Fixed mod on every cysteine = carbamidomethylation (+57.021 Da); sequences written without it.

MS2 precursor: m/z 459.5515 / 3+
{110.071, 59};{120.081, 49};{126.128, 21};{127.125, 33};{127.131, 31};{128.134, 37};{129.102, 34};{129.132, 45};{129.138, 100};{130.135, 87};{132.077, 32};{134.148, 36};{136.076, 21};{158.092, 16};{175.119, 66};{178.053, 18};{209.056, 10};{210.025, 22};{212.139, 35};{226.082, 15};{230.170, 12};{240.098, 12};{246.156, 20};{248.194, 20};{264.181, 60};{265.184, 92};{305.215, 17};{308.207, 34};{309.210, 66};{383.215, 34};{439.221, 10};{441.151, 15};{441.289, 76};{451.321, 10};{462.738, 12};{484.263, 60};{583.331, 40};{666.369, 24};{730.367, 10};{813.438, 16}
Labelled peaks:
| m/z | ion |
|---|---|
| 175.119 | y1 +R |
| 246.156 | y2 +A |
| 383.215 | y3 +H |
| 484.263 | y4 +T |
| 583.331 | y5 +V |
| 730.367 | y6 +M[Oxidation] |
| 439.221 | y7^2 +F |
| 158.092 | y1-17 |
| 666.369 | y6-64 |
| 813.438 | y7-64 |
| 226.082 | b2-17 |
| 110.071 | Imm-H |
| 120.081 | Imm-F |
Peptide matches:
- NQQEFM[Oxidation]VTHAR, probability 0.99
Theoretical neutral mass: 1375.6303 Da
Mass error: +1.7 ppm
Bond coverage: 7 of 10
Protein match: Plasminogen receptor (KT) (Plgrkt, Q9D3P8)
Location: 15-25
Stretches of unproven order: N1-E4

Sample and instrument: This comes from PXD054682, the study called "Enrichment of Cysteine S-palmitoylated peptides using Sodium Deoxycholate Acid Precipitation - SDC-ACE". The study's record names Acyrthosiphon pisum and Mus musculus. Sample details: material: tissue membrane protein fraction (pooled TMT mix of six tissues); tmt channels: kidney, heart, brain, liver, brown adipose tissue, white adipose tissue (2 replicates each), tissue mixture; extract: SDC-ACE enriched de-palmitoylated peptides; method: TMTpro labelling, high pH RP fractionation, Orbitrap Exploris 480, HCD; fraction: high pH fraction 03. The protease here was trypsin. Ion dissociation was performed by HCD.